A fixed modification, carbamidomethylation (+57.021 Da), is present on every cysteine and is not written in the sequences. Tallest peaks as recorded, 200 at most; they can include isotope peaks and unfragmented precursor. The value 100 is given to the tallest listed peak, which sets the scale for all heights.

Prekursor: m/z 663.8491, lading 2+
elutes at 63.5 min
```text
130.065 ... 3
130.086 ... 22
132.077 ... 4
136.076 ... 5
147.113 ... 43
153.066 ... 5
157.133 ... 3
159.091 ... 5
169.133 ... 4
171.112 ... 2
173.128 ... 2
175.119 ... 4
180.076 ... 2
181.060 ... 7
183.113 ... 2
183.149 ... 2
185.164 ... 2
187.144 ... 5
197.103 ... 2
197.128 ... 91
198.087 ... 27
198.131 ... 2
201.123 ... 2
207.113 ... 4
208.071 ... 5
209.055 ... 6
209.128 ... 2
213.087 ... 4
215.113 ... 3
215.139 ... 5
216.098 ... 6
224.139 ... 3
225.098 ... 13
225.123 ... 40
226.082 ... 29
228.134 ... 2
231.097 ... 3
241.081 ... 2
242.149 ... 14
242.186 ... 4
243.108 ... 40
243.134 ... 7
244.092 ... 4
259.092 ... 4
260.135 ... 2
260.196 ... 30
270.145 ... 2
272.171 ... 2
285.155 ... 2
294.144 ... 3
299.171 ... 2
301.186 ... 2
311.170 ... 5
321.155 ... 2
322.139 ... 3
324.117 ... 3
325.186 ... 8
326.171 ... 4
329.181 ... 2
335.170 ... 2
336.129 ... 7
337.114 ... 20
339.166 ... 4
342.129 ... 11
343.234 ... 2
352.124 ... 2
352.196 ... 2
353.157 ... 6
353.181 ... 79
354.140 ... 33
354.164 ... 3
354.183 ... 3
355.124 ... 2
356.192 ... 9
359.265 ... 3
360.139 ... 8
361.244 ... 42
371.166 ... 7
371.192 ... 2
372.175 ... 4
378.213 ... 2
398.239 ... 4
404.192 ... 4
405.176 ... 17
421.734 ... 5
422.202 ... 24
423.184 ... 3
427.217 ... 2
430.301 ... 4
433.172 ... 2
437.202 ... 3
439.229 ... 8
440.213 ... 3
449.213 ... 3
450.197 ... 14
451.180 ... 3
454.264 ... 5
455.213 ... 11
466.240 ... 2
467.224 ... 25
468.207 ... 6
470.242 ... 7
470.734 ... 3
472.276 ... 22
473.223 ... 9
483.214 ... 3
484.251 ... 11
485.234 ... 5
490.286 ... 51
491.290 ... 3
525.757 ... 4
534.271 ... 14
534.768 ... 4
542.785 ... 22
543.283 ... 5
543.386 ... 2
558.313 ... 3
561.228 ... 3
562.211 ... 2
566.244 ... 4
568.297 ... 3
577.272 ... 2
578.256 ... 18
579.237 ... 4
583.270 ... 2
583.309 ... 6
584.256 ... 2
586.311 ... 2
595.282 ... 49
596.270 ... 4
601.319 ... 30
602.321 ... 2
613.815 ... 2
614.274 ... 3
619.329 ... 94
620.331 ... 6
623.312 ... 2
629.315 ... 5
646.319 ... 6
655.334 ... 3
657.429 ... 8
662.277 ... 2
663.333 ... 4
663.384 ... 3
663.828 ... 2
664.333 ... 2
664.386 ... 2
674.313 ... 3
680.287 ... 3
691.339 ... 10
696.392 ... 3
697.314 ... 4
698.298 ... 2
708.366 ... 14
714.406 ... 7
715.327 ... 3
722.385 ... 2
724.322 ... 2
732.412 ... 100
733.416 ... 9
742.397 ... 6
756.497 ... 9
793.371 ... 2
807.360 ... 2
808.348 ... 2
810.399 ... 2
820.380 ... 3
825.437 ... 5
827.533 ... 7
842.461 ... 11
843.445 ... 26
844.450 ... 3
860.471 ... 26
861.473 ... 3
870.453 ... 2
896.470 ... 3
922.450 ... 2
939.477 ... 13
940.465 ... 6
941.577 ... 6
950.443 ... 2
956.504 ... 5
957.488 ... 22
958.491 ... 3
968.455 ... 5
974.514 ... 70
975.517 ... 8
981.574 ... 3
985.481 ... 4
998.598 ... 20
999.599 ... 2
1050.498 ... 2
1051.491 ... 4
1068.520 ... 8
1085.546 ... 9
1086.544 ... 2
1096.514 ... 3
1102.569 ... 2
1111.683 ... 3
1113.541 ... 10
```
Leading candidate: (-17.03)-QIQNQLEETLK (confidence 0.99)
Modified residues: cyclisation to pyroglutamate on the N-terminus
Formula: C57H95N15O21
Mass error: +0.7 ppm
Share of listed intensity explained: 66%
Bonds covered: 9 of 10
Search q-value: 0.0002
Protein: BAR/IMD domain-containing adapter protein 2 (Baiap2, Q8BKX1)
Neutral mass: 1325.684 Da
Order not fixed by the main ion series: Q1-I2
Explained peaks: y6 (732.412), y5 (619.329), a2 (197.128), b3 (353.181), y8 (974.514), y4 (490.286), b5 (595.282), y1 (147.113), y3 (361.244), int(QN) (243.108), b2 (225.123), y2 (260.196), y5-H2O (601.319), y7-NH3 (843.445), y7 (860.471), b4 (467.224), y1-NH3 (130.086), y9-H2O 2+ (542.785), y8-NH3 (957.488), y4-H2O (472.276), b5-NH3 (578.256), b4-NH3 (450.197), b6 (708.366), int(IQ) (242.149), y7-H2O (842.461), int(IQNQ) (484.251), int(EET-H2O) (342.129), b6-NH3 (691.339), y6 13C (733.416), int(LEET) (473.223), y9-NH3 (1085.546), int(IQN) (356.192), a4 (439.229), y8 13C (975.517), int(EET) (360.139), a3 (325.186), int(QNQ) (371.166), int(LE) (243.134), y6-H2O (714.406), y5 13C (620.331), int(NQLE) (485.234), y9-H2O 2+ 13C (543.283), y7-H2O 2+ (421.734), int(TL-CO) (187.144), int(TL) (215.139), y8-H2O (956.504), y2-H2O (242.186), int(LEE) (372.175), int(EE) (259.092), b2-H2O (207.113), int(ET-H2O) (213.087), b3 13C (354.183), y7 13C (861.473), int(LEE-H2O) (354.164), b4-H2O (449.213), int(QN-CO) (215.113), y8-NH3 13C (958.491), precursor-NH3 2+ (655.334), int(ET) (231.097), y4 13C (491.290), y7-NH3 13C (844.450), b7-NH3 (820.380), b5-H2O (577.272), y9 (1102.569), int(QLE) (371.192), int(EE-H2O) (241.081), b3-H2O (335.170), y3-H2O (343.234), a2 13C (198.131), y5-H2O 13C (602.321), y9-NH3 13C (1086.544)

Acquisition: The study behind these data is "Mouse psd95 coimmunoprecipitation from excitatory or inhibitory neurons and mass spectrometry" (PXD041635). The sample was taken from Mus musculus. The study identifies PSD95-associated proteins in excitatory versus inhibitory neurons of mouse brain. A Cre-dependent PSD95-GFP knock-in was expressed in CaMKII-positive excitatory or vGAT-positive inhibitory neurons, and PSD95 complexes were pulled down with a GFP nanobody for proteomic analysis. Experimental condition: genotype: PSD95-GFP knock-in, Cre in CaMKII excitatory neurons; neuron type: excitatory; extract: GFP nanobody pull-down of PSD95 complexes. Digestion was done with trypsin. Fragmentation: HCD; instrument: LTQ.